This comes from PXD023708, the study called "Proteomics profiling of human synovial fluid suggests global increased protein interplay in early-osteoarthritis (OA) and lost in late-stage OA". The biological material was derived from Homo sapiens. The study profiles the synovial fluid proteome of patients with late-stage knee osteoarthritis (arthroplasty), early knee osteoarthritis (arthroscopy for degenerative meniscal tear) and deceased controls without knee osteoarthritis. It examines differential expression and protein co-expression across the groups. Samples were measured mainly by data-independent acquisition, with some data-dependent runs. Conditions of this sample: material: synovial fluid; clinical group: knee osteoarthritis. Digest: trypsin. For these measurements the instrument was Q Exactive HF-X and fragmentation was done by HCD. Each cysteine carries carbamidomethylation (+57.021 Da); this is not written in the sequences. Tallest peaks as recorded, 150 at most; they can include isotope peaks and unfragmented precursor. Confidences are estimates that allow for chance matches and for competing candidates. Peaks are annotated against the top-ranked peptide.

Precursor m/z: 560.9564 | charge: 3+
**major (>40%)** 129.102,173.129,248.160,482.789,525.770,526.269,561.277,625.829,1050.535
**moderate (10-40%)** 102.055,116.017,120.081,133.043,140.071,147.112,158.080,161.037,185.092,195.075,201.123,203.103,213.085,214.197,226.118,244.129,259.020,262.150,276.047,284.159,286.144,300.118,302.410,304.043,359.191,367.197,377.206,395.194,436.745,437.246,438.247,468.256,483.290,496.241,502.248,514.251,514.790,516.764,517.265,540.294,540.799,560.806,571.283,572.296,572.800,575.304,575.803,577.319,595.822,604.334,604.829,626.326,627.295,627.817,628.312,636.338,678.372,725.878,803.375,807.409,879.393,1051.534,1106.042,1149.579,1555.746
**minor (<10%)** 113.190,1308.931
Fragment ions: 102.055 = a1, 129.102 = y1-18, 147.112 = y1, 203.103 = a2, 213.085 = b2-18, 248.160 = y2, 300.118 = b3-18, 359.191 = y3-18, 377.206 = y3, 468.256 = y8^2+, 502.248 = b9^2+, 514.251 = b5-18, 516.764 = y9-18^2+, 517.265 = y9-18^2+ isotope, 525.770 = y9^2+, 526.269 = y9^2+ isotope, 575.304 = y10^2+, 575.803 = y10^2+ isotope, 577.319 = y5, 625.829 = y11^2+, 626.326 = y11^2+ isotope, 678.372 = y6, 725.878 = y13^2+, 807.409 = y7, 1050.535 = y9, 1051.534 = y9 isotope
First choice: ETSLTVN(deam)KETTVETK (prob. 99%)
Elemental formula: C70H121N17O30
Calculated monoisotopic mass: 1679.8465 Da
Precursor error: +0.5 ppm
Explained intensity: 41%
Protein match: Proteoglycan 4 (PRG4, Q92954)
Location: 273-287
Organism: Homo sapiens
Measured neutral mass: 1679.847 Da
Order not shown by the fragments: E1-T2, S3-L4, T11-V12